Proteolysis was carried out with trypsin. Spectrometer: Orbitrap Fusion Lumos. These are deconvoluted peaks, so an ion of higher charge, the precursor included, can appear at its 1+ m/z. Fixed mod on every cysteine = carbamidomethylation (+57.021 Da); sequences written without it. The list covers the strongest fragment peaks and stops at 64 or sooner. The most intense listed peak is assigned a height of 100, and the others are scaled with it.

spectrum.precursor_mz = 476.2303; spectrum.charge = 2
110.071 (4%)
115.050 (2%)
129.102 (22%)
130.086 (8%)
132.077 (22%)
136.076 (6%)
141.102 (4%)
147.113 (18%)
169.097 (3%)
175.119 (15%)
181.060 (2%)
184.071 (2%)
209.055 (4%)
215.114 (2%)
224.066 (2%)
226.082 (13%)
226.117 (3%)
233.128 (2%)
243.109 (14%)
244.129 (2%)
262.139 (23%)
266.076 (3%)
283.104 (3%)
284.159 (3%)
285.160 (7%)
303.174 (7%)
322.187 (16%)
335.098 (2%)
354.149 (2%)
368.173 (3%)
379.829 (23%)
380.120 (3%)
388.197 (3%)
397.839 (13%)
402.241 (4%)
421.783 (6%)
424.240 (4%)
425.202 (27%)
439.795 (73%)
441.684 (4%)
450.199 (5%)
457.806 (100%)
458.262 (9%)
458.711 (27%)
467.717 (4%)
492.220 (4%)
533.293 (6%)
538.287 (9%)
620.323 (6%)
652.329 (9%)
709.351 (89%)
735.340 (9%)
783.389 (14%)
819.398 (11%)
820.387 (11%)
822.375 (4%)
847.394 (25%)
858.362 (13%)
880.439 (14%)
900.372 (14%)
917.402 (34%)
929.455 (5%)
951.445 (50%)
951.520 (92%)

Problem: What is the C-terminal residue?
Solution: The residue is lysine (K).

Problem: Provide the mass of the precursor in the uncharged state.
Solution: Multiplying (m/z − 1.00728) by 2 gives a neutral mass of 950.446 Da.

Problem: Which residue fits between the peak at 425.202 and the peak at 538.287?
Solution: Here the gap is 113.085, a match for leucine or isoleucine (L/I) with its residue mass of 113.084.

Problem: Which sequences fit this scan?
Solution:
#1 NQGNLYDK (confidence 0.99)

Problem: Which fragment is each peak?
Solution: y1-H2O 129.102; y1-NH3 130.086; immonium Y 136.076; y1 147.113; a2 215.114; b2-NH3 226.082; b2 243.109; y2-H2O 244.129; y2 262.139; b3-NH3 283.104; y3 425.202; parent-NH3++ 467.717; y4 538.287; y5 652.329; y6 709.351; y7-H2O 819.398; y7-NH3 820.387

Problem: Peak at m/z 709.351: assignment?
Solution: The ion y6 gives the peak at m/z 709.351; it corresponds to the last 6 residues (GNLYDK), charge 1+.

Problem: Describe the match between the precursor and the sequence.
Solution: The calculated value is m/z 476.2302, and the resulting error is +0.3 ppm.

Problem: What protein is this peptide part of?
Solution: Dolichyl-diphosphooligosaccharide--protein glycosyltransferase subunit STT3B (STT3B, Q8TCJ2), residues 506 to 513.

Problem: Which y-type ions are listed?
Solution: y1, y2, y3, y4, y5 and y6.